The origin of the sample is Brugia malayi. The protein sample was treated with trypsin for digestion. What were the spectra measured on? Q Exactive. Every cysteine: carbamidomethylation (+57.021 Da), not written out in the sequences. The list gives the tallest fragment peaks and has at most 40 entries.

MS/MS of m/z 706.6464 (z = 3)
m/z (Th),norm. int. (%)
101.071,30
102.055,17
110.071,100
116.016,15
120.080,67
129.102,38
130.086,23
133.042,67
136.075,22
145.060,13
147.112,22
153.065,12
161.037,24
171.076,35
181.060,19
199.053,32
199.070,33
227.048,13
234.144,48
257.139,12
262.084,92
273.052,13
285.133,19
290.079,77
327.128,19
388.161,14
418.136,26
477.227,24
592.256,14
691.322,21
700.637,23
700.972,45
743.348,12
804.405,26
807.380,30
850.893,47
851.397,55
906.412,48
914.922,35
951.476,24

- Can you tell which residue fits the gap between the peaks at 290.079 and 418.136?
  A difference of 128.057 is observed; it matches glutamine (Q), residue mass 128.059.

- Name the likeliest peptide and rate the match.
  CEQSGAFSYHFIVDNESK
How sure: almost certain

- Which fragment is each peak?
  {"y1 +K": 147.112, "y2 +S": 234.144, "y4 +NE": 477.227, "y5 +D": 592.256, "y6 +V": 691.322, "y7 +I": 804.405, "y8 +F": 951.476, "y12(2+)": 743.348, "y14(2+) +GA": 807.380, "y15(2+) +S": 850.893, "y16(2+) +Q": 914.922, "b2 +CE": 290.079, "b3 +Q": 418.136, "y1-H2O": 129.102, "y1-NH3": 130.086, "y16-NH3(2+)": 906.412, "a1": 133.042, "a2": 262.084, "precursor-H2O(3+)": 700.637, "precursor-NH3(3+)": 700.972, "internal-SG": 145.060, "internal-HF-CO": 257.139, "internal-HF": 285.133, "internal-SYH": 388.161, "imm(Q)": 101.071, "imm(E)": 102.055, "imm(H)": 110.071, "imm(F)": 120.080, "imm(Y)": 136.075, "y15(2+) iso1": 851.397}

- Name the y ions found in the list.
  y1, y2, y4, y5, y6, y7, y8, y12, y14, y15 and y16.